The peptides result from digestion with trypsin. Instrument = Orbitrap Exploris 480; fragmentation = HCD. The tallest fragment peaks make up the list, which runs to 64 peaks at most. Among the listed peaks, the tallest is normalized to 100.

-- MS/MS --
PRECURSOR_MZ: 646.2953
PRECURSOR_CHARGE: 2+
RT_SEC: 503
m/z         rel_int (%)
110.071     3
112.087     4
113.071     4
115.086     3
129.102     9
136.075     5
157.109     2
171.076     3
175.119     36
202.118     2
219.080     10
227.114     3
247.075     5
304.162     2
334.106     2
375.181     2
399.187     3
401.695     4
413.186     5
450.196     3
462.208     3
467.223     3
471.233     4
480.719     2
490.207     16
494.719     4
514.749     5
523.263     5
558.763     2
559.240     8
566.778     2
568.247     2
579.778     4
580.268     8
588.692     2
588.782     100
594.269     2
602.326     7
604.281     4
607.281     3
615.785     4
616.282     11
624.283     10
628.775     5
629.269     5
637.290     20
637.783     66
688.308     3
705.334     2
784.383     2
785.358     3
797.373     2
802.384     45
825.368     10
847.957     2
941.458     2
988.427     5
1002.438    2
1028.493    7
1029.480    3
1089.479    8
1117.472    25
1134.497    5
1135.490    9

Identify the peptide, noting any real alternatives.
1. DMSRPTHYER: 0.99

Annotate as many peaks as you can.
175.119 = y1, 304.162 = y2, 467.223 = y3, 604.281 = y4, 705.334 = y5, 802.384 = y6, 401.695 = y6^2, 523.263 = y8^2, 588.782 = y9^2, 247.075 = b2, 334.106 = b3, 490.207 = b4, 688.308 = b6, 825.368 = b7, 413.186 = b7^2, 988.427 = b8, 494.719 = b8^2, 1117.472 = b9, 559.240 = b9^2, 157.109 = y1-H2O, 450.196 = y3-NH3, 785.358 = y6-NH3, 941.458 = y7-NH3, 471.233 = y7-NH3^2, 1028.493 = y8-NH3, 514.749 = y8-NH3^2, 579.778 = y9-H2O^2, 580.268 = y9-NH3^2, 219.080 = a2, 797.373 = a7, 1089.479 = a9, 637.290 = precursor-H2O^2, 637.783 = precursor-NH3^2, 375.181 = MSR internal, 110.071 = Imm-H, 112.087 = Imm-R-NH3, 136.075 = Imm-Y

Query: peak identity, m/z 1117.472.
You are looking at b9 at m/z 1117.472, which corresponds to the first 9 residues (DMSRPTHYE), charge 1+.

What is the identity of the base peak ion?
m/z 588.782 corresponds to y9^2, i.e. the last 9 residues (MSRPTHYER), charge 2+.

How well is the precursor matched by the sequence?
The mass error is -1.1 ppm, as the calculated m/z is 646.2960.

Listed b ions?
b2, b3, b4, b6, b7, b8 and b9.